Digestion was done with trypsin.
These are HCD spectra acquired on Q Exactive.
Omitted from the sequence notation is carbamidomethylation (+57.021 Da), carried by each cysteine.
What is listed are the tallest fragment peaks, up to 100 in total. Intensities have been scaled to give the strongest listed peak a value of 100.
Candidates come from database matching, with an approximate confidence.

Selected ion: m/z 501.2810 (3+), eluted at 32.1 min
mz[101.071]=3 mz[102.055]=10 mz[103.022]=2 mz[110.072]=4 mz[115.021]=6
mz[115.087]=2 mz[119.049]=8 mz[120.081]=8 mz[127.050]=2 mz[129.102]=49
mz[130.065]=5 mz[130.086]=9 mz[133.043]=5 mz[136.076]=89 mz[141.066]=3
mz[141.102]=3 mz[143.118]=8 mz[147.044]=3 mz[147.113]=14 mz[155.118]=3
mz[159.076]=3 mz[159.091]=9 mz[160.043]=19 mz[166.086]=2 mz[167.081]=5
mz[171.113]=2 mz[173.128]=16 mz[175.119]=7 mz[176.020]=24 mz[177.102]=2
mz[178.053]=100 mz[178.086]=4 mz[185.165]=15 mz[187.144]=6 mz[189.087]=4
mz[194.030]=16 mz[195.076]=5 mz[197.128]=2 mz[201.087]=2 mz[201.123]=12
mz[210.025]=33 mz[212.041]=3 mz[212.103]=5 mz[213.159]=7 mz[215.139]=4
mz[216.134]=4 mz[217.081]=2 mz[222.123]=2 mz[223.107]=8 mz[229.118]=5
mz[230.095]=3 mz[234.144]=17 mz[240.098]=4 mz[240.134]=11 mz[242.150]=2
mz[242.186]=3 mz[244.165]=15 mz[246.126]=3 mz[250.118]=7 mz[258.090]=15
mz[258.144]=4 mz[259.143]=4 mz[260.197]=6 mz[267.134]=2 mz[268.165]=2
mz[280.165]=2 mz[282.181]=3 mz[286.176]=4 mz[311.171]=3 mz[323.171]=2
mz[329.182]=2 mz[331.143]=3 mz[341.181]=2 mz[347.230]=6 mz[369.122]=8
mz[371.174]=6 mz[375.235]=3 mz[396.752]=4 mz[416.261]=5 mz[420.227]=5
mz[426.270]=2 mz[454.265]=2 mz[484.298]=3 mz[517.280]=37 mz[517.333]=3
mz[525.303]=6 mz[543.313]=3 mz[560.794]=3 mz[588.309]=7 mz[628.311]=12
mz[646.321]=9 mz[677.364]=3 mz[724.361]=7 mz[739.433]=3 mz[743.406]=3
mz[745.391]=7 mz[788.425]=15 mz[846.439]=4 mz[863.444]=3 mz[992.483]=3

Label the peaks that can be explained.
y(1) +K 147.113; y(2) +I 260.197; y(3) +C 420.227; y(4) +P 517.280; y(4)++ 259.143; y(5) +E 646.321; y(6) +V 745.391; y(7) +T 846.439; b(2) +EK 258.144; b(5) +TIA 543.313; y(1)-H2O 129.102; y(1)-NH3 130.086; y(2)-H2O 242.186; y(5)-H2O 628.311; b(2)-H2O 240.134; b(3)-H2O 341.181; b(4)-H2O 454.265; b(5)-H2O 525.303; b(7)-H2O 739.433; a(1) 102.055; Imm-C(cam) 133.043

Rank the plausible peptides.
EKTIALTVEPCIK - very strong

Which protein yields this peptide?
Ig-like domain-containing protein (BOX15_Mlig020807g2, A0A267H171), residues 185 to 197; number of other genes with the same peptide: 2.